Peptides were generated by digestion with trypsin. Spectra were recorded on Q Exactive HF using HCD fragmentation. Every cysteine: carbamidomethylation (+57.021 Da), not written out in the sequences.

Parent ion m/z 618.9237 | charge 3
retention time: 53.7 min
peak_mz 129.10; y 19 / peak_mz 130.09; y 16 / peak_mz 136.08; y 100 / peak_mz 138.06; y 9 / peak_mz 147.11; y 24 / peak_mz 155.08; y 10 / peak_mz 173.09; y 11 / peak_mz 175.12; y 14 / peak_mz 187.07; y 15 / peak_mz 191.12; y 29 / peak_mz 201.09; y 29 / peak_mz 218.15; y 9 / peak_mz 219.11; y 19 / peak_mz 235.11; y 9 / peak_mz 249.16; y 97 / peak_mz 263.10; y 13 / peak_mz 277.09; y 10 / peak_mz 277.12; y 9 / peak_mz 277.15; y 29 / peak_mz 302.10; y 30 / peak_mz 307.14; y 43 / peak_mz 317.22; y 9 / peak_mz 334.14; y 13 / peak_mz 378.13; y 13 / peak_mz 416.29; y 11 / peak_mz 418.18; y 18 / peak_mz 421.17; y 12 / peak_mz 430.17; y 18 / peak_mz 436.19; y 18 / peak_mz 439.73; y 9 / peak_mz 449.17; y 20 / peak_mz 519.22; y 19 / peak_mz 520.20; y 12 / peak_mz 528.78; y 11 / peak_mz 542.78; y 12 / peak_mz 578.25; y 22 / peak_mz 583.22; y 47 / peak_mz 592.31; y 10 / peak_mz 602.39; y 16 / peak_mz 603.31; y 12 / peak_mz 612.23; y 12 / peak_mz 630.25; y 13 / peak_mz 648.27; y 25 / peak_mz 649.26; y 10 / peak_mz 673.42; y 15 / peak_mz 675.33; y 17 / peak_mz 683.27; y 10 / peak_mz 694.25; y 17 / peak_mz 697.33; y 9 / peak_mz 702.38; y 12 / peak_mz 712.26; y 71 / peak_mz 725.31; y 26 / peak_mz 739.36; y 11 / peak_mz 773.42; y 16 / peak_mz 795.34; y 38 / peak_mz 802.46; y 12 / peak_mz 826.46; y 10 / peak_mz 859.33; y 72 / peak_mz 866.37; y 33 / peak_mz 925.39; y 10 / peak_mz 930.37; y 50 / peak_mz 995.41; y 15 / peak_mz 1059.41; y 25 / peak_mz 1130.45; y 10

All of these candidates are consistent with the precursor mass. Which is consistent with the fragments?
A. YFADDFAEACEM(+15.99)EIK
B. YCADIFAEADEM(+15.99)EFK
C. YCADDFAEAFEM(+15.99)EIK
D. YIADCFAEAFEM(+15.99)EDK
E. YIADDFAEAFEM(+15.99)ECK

Pick E, YIADDFAEAFEM(+15.99)ECK. Matching b and y ions: 2 for A, 1 for B, 1 for C, 3 for D and 14 for E.

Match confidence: near certain, 99%
Explained peaks:
129.10 y1-18
130.09 y1-17
136.08 immonium Y
147.11 y1
173.09 internal AE-28
187.07 internal AD
191.12 internal FA-28
201.09 internal AE
219.11 internal FA
235.11 internal DF-28
249.16 a2
263.10 internal DF
277.09 internal EM(+15.99)
277.12 internal FE
277.15 b2
302.10 internal ADD
307.14 y2
334.14 internal DFA
378.13 internal DDF
418.18 y3-18
430.17 y6^2
436.19 y3
449.17 internal ADDF
519.22 y4-64
578.25 b5
583.22 y4
630.25 y10-18^2
648.27 y5-64
694.25 y5-18
712.26 y5
725.31 b6
795.34 y6-64
859.33 y6
866.37 y7-64
925.39 b8
930.37 y7
995.41 y8-64
1059.41 y8
1130.45 y9